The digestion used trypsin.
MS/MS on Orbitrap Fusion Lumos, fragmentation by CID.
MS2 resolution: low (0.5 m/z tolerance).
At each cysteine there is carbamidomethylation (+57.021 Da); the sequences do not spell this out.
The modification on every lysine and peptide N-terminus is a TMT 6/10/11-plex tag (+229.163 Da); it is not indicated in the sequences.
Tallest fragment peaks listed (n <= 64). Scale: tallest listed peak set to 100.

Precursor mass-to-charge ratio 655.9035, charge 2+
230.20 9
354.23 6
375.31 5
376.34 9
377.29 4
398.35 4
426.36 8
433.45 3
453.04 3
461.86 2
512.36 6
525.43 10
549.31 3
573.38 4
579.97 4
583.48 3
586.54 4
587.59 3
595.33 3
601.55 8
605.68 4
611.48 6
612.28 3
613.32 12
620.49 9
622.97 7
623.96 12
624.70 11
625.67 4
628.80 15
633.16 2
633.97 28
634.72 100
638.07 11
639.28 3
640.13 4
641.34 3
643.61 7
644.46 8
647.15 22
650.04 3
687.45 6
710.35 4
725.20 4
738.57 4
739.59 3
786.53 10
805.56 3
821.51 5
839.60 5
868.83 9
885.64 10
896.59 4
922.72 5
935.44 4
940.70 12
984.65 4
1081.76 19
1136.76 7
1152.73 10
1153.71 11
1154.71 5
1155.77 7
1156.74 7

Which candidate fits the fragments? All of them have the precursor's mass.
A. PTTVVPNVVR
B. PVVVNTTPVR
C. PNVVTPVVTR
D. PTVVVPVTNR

Candidate B: PVVVNTTPVR. Per candidate, the matched b and y ions number 3 for A, 12 for B, 4 for C and 4 for D.

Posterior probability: 99%
Annotation: 354.23 = y3-NH3, 398.35 = a2, 426.36 = b2, 525.43 = b3, 573.38 = y5, 647.15 = p-H2O^2, 687.45 = y6, 738.57 = b5, 786.53 = y7, 821.51 = b6-H2O, 839.60 = b6, 885.64 = y8, 922.72 = b7-H2O, 940.70 = b7, 984.65 = y9, 1136.76 = b9